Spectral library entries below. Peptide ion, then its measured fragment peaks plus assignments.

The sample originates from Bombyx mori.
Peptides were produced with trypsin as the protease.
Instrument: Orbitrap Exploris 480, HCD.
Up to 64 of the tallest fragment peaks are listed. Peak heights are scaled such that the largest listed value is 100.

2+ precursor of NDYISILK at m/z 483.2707
101.072[6]  102.056[9]
110.072[16]  112.088[5]
120.082[51]  129.103[60][y1-H2O]
130.066[6]  130.087[40][y1-NH3]
136.077[100][immonium Y]  143.046[13]
147.114[79][y1]  157.062[13]
158.093[9]  159.093[15]
167.046[14]  173.129[18][int IS-CO]
175.120[23]  184.073[39]
185.057[27]  199.183[6]
201.125[36][int IS]  202.084[44][a2]
212.069[5][b2-H2O]  213.051[13][b2-NH3]
230.078[49][b2]  232.142[6]
233.167[12]  242.188[13][y2-H2O]
249.162[15][int YI-CO]  251.103[11][int DY-CO]
260.198[74][y2]  272.174[18]
277.156[13][int YI]  279.100[7][int DY]
289.083[18]  296.199[19][int ISI-H2O]
314.209[16][int ISI]  317.078[17]
330.109[8]  331.094[16]
334.106[5]  346.178[15][int YIS-H2O]
348.122[8]  354.179[5]
359.091[15]  364.190[15][int YIS]
373.283[15][y3]  376.121[7]
393.141[16][b3]  459.265[6]
460.320[64][y4]  461.198[7]
462.211[10]  466.748[7]
472.188[6]  485.274[42]
573.402[34][y5]  574.402[52]
706.369[7]  736.464[8][y6]
737.468[27]  852.493[13]
853.482[5]  862.483[11]
Probability correct: 0.99

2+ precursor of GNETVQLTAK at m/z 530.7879
120.082[9]  127.051[32]
128.071[6]  129.103[44][y1-H2O]
130.087[19][y1-NH3]  136.077[10]
141.103[8]  142.088[6]
144.081[14]  147.114[50][y1]
155.046[32][b2-NH3]  159.093[100]
159.114[22]  169.098[10]
171.093[10]  171.114[13]
172.073[48][b2]  173.129[5]
175.120[15]  185.093[15]
188.105[5]  193.135[5]
198.125[5]  199.109[27]
201.125[6][y2-NH3]  202.120[6]
216.099[8]  216.136[68]
218.151[15][y2]  221.130[10]
228.136[9]  232.112[11]
242.152[6]  245.133[15]
270.146[6]  282.110[18]
284.090[14][b3-NH3]  287.173[18]
301.118[8][b3]  316.169[12]
319.200[29][y3]  328.165[5]
329.185[9][int TVQ]  333.195[36]
339.132[13]  345.194[43]
355.178[14]  357.143[5]
367.127[15]  367.180[8]
385.137[8][b4-NH3]  416.265[5]
432.225[37]  432.287[19][y4]
512.287[25]  513.286[29]
542.333[7][y5-H2O]  543.319[17][y5-NH3]
560.344[27][y5]  631.365[6]
659.413[40][y6]  760.464[28][y7]
889.506[13][y8]  962.481[5]
Probability correct: 0.99

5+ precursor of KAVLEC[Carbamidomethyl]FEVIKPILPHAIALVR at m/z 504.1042
175.120[8][y1]  183.113[5][b2-NH3]
183.151[14]  185.166[6]
199.182[6]  201.124[9]
208.098[6]  211.145[15]
214.157[4]  217.135[5]
225.125[23]  228.297[4]
229.120[8]  235.120[6]
241.193[9]  242.152[41]
242.188[6]  243.158[4]
245.129[9]  249.126[7]
257.061[5]  262.120[10]
269.188[11]  277.120[14]
280.114[8]  281.199[7][b3-H2O]
283.147[5]  294.183[8]
299.210[15][b3]  300.064[5]
308.110[4]  324.230[8][int PIL]
373.153[7]  376.190[6][int FEV]
390.248[6][y7²⁺]  391.237[100]
412.296[22][b4]  416.258[6]
437.151[6][int EC[Carbamidomethyl]F]  438.246[13]
438.779[12][y8²⁺]  452.327[7][int IKPI]
458.242[4]  458.312[10][y4]
486.238[4]  541.338[16][b5]
558.360[6]  571.398[13][y5]
600.392[14][y11²⁺]  610.347[4]
618.366[11]  642.433[25][y6]
664.441[5][y12²⁺]  696.358[7]
701.371[9][b6]  752.396[4]
765.434[89]  779.502[8][y7]
780.491[4]  782.390[8]
876.533[33]  893.496[15]
989.632[7][y9]  1199.768[9][y11]
Probability correct: 0.99

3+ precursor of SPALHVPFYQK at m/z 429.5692
136.077[100][immonium Y]  141.104[9]
147.114[23][y1]  157.098[32][a2]
159.093[29]  159.114[7]
169.098[19]  169.134[27]
175.120[19]  185.093[11][b2]
196.128[9]  197.130[11]
201.125[13]  203.068[8]
209.142[11]  210.126[10]
217.135[24]  223.157[7]
225.100[6]  225.161[16]
226.162[11]  235.146[15]
237.136[11]  240.135[12]
244.167[26]  245.130[34]
251.152[9]  253.641[10][b5²⁺]
256.132[11][b3]  257.163[10][y2-H2O]
258.146[17][y2-NH3]  275.173[13][y2]
276.173[8]  283.146[17]
292.131[14]  312.157[8]
316.155[8]  322.190[26][int ALH]
341.020[11]  341.685[21][y5²⁺]
350.185[8]  359.031[15]
391.248[15]  403.204[7]
408.196[15][int PFY]  419.244[37][int PALH]
438.237[26][y3]  476.269[7]
478.281[16][a5]  488.265[12][b5-H2O]
506.280[13][b5]  507.275[8]
518.313[8][int PALHV]  520.261[7]
565.350[8]  585.305[19][y4]
632.344[13]  633.342[17]
634.355[12]  682.360[60][y5]
745.426[12]  746.429[28]
781.426[8][y6]  874.522[11]
Probability correct: 0.99

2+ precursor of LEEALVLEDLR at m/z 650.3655
136.077[31]  147.114[10]
157.135[5][int AL-CO]  158.094[5][y1-NH3]
159.093[12]  173.093[6][int EA-CO]
175.120[33][y1]  183.078[4][int EA-H2O]
185.130[7][int AL]  185.166[7][int LV-CO]
197.130[7]  199.182[4]
201.088[16][int EA]  201.125[5][int DL-CO]
213.162[7][int LV]  215.141[93][a2]
227.178[3]  229.118[4][int DL]
231.099[3][int EE-CO]  241.082[4][int EE-H2O]
243.136[92][b2]  259.095[11][int EE]
267.112[3]  271.178[5][y2-NH3]
284.205[4]  288.205[100][y2]
296.163[5][int EAL-H2O]  312.121[9][int EEA-H2O]
314.173[14][int EAL]  322.189[4]
330.132[22][int EEA]  358.170[5]
367.236[3]  372.179[30][b3]
395.232[3]  397.211[3]
403.234[14][y3]  413.244[4][int EALV]
415.222[5][a4]  425.208[6][b4-H2O]
427.257[3]  443.217[25][b4]
497.268[4]  511.284[5]
528.307[7][a5]  532.277[22][y4]
542.291[4]  556.301[6][b5]
616.308[3]  625.316[3]
628.332[4][y5-NH3]  645.362[76][y5]
647.358[6]  728.452[4]
744.431[95][y6]  788.387[3]
857.516[61][y7]  865.520[3]
928.554[51][y8]  1039.590[9][y9-H2O]
1054.485[4]  1057.597[77][y9]
1168.640[5][y10-H2O]  1186.643[15][y10]
Probability correct: 0.99